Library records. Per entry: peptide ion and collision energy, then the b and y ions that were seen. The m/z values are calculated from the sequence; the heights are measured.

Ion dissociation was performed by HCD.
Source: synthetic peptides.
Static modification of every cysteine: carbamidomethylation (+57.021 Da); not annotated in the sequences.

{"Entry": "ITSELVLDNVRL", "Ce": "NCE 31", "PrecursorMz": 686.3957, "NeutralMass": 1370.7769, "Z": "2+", "ms2": [[215.139,31,"b2+"],[288.203,8,"y2+"],[387.271,5,"y3+"],[431.214,37,"b4+"],[501.314,30,"y4+"],[544.298,7,"b5+"],[616.341,47,"y5+"],[643.366,4,"b6+"],[729.425,100,"y6+"],[828.494,90,"y7+"],[941.578,40,"y8+"],[1070.620,14,"y9+"],[1157.652,65,"y10+"],[1258.700,18,"y11+"]]}

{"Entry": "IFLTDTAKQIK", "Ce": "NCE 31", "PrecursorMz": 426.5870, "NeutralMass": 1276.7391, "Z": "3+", "ms2": [[147.113,37,"y1+"],[260.197,11,"y2+"],[261.160,58,"b2+"],[344.721,18,"y6++"],[388.255,15,"y3+"],[402.235,27,"y7++"],[452.759,100,"y8++"],[509.301,99,"y9++"],[516.350,20,"y4+"],[582.835,53,"y10++"],[587.388,21,"y5+"],[590.318,2,"b5+"],[688.435,38,"y6+"],[803.462,57,"y7+"],[904.510,82,"y8+"],[1017.594,5,"y9+"],[1018.557,4,"b9+"]]}

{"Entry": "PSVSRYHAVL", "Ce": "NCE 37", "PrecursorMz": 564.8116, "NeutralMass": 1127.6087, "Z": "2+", "ms2": [[132.102,16,"y1+"],[185.092,19,"b2+"],[231.170,7,"y2+"],[284.160,5,"b3+"],[414.212,100,"b7++"],[449.730,94,"b8++"],[499.264,7,"b9++"],[527.294,10,"b5+"],[690.357,13,"b6+"],[827.416,21,"b7+"],[845.463,17,"y7+"],[898.453,19,"b8+"],[944.531,21,"y8+"],[1031.563,42,"y9+"]]}

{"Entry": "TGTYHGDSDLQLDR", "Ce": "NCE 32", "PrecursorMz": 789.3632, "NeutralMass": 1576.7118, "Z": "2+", "ms2": [[159.076,5,"b2+"],[175.119,34,"y1+"],[260.124,20,"b3+"],[290.146,5,"y2+"],[403.230,5,"y3+"],[531.289,6,"y4+"],[560.246,18,"b5+"],[578.273,86,"y10++"],[617.268,4,"b6+"],[644.373,32,"y5+"],[659.805,19,"y11++"],[710.329,11,"y12++"],[732.295,3,"b7+"],[738.839,8,"y13++"],[759.400,5,"y6+"],[846.432,26,"y7+"],[934.354,10,"b9+"],[961.458,20,"y8+"],[1018.480,100,"y9+"],[1047.438,5,"b10+"],[1155.539,45,"y10+"],[1175.496,4,"b11+"],[1318.602,5,"y11+"]]}

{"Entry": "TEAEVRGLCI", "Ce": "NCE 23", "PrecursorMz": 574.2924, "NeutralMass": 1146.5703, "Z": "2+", "ms2": [[132.102,6,"y1+"],[231.098,65,"b2+"],[292.133,33,"y2+"],[302.135,13,"b3+"],[428.730,3,"b8++"],[431.177,9,"b4+"],[459.247,5,"y8++"],[462.238,3,"y4+"],[508.745,29,"b9++"],[530.246,3,"b5+"],[618.339,12,"y5+"],[686.347,11,"b6+"],[717.408,16,"y6+"],[846.450,21,"y7+"],[856.452,35,"b8+"],[917.487,100,"y8+"],[1016.483,8,"b9+"],[1046.530,2,"y9+"]]}